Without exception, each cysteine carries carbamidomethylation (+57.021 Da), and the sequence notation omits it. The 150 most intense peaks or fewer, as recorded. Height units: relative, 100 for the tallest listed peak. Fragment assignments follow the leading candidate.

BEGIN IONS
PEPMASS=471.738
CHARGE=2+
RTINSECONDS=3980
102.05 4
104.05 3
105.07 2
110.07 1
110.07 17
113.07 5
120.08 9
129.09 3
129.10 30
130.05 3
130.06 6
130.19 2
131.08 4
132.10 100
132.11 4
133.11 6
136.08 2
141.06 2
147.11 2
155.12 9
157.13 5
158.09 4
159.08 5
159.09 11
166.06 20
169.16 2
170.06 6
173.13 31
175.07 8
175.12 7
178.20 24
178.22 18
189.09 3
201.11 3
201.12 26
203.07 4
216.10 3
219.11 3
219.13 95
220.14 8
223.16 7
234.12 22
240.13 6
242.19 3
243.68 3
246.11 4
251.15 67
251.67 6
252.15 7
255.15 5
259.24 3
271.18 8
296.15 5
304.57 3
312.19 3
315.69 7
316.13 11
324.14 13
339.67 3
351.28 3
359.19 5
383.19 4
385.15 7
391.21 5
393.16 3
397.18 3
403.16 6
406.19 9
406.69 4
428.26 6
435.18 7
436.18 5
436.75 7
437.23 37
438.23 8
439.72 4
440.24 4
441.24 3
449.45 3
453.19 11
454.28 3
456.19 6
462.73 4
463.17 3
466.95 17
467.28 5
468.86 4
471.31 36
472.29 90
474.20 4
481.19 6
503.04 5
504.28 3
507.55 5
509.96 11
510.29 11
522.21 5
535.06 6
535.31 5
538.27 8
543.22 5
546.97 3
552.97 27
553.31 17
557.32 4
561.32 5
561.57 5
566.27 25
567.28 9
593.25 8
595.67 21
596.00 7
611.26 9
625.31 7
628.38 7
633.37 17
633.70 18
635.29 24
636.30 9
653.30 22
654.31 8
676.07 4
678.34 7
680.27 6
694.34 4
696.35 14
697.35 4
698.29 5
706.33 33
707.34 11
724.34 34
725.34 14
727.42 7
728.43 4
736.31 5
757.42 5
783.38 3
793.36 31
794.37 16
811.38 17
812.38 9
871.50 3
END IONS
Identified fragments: 102.05 (E immonium) | 110.07 (H immonium) | 131.08 (int. SA-CO) | 132.10 (y1) | 133.11 (y1 iso1) | 141.06 (int. SA-H2O) | 159.08 (int. SA) | 159.09 (W immonium) | 201.12 (y2-H2O) | 219.13 (y2) | 220.14 (y2 iso1) | 223.16 (a2) | 246.11 (int. SAS) | 251.15 (b2) | 252.15 (b2 iso1) | 296.15 (int. HW-CO) | 316.13 (int. WE) | 324.14 (int. HW) | 359.19 (y4-H2O) | 385.15 (int. WES-H2O) | 397.18 (b7-H2O++) | 403.16 (int. WES) | 406.19 (b7++) | 406.69 (b7++ iso1) | 435.18 (int. HWE-H2O) | 437.23 (b3) | 438.23 (b3 iso1) | 453.19 (int. HWE) | 462.73 (prec-H2O++) | 474.20 (int. WESA) | 566.27 (b4) | 567.28 (b4 iso1) | 625.31 (a5) | 635.29 (b5-H2O) | 636.30 (b5-H2O iso1) | 653.30 (b5) | 654.31 (b5 iso1) | 696.35 (a6) | 697.35 (a6 iso1) | 706.33 (b6-H2O) | 707.34 (b6-H2O iso1) | 724.34 (b6) | 725.34 (b6 iso1) | 783.38 (a7) | 793.36 (b7-H2O) | 794.37 (b7-H2O iso1) | 811.38 (b7) | 812.38 (b7 iso1)
Peptide call: IHWESASL 0.99
Monoisotopic mass: 941.4607 Da
Intensity explained: 51%
Bonds covered: 6 of 7
Peptide ends: one end was not made by the enzyme

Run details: Species of origin: Macaca mulatta. Experimental condition: material: depleted plasma; health: cortical injury of primary motor cortex; time: 14 days after injury (before second infusion). The digesting enzyme was trypsin. The mass spectrometer used was Orbitrap Fusion Lumos, with HCD as the fragmentation method.